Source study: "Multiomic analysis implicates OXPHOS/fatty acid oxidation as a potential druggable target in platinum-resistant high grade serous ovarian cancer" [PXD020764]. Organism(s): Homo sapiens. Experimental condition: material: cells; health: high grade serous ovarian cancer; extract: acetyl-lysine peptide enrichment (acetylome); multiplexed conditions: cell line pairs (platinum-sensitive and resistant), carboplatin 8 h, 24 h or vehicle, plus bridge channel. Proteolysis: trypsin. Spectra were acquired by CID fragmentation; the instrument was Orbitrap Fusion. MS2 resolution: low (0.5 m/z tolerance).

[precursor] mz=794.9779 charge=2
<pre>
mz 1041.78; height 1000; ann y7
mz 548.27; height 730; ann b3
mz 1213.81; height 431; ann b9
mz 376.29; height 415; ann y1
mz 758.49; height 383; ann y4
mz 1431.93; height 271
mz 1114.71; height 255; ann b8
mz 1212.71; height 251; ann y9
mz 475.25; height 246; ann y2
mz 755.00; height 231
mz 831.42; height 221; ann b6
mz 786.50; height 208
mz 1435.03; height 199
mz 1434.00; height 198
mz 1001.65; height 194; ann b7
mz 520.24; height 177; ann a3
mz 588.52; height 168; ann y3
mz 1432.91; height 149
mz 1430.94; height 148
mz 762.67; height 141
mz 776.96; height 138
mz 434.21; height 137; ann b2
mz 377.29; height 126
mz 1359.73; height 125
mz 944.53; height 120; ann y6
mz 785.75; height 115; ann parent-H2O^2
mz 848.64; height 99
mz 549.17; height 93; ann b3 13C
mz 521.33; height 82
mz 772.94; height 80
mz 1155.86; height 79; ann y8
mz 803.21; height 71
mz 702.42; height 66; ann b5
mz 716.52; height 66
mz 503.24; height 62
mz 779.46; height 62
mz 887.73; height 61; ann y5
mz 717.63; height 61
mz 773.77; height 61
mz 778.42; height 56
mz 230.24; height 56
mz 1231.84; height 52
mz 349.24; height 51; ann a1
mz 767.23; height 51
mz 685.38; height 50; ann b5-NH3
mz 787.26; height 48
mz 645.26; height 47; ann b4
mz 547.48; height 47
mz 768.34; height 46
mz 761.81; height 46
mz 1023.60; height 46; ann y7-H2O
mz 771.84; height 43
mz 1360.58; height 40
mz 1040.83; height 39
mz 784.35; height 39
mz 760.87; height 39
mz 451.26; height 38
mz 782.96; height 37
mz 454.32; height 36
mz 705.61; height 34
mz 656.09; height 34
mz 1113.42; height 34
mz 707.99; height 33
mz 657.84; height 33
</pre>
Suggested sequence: [TMT6plex]-FGNPGEK[Acetyl]LVK[TMT6plex]
Assignment confidence: 99%
Other contenders: none
Formula: C68[13C]8H123N15[15N]2O19
Calculated mass: 1587.9390 Da
Intensity explained: 61%
Cleavages seen: 9 of 9
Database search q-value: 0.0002
Observed mass: 1587.941 Da